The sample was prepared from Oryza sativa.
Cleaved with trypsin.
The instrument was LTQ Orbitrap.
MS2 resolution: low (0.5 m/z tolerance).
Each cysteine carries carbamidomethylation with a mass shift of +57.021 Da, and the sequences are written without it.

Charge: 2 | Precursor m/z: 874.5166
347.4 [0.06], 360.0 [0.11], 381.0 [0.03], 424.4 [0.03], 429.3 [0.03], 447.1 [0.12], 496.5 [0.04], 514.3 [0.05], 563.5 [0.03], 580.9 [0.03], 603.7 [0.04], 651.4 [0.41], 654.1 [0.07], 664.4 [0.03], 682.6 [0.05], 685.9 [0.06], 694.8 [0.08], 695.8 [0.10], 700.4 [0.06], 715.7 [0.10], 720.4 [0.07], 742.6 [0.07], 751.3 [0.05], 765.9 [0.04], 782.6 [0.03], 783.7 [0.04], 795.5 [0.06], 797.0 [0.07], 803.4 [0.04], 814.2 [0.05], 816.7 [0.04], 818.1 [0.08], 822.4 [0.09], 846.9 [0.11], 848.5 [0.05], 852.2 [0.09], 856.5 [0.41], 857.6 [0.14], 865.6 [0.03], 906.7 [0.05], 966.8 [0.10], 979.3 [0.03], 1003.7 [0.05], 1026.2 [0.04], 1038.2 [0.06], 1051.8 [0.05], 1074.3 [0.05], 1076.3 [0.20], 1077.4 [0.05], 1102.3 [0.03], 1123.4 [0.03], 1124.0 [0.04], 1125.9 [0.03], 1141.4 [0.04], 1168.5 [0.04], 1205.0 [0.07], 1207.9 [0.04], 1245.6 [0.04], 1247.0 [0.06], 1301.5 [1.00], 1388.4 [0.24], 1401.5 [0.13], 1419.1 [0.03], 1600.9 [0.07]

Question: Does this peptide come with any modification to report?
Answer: None to report.

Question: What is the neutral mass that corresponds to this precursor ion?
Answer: 1747.019 Da, found by subtracting 1.00728 from the m/z and multiplying the difference by 2.

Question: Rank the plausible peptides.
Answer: FVLSPQPTASLLFLSK
Assignment confidence: 99%

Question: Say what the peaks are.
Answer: 360.0 (b3), 447.1 (b4), 651.4 (y12 2+), 654.1 (b6-H2O), 694.8 (y13 2+), 720.4 (y6), 852.2 (b8-H2O), 979.3 (y9), 1076.3 (y10), 1077.4 (y10 isotope), 1123.4 (b11-H2O), 1141.4 (b11), 1301.5 (y12), 1388.4 (y13), 1401.5 (b13), 1600.9 (y15)

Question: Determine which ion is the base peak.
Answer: m/z 1301.5 represents y12, namely the last 12 residues (PQPTASLLFLSK), charge 1+.

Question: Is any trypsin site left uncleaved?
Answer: Count: 0.

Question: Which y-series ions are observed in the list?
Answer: y6, y9, y10, y12, y13 and y15.

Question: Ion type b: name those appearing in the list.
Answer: b3, b4, b11 and b13.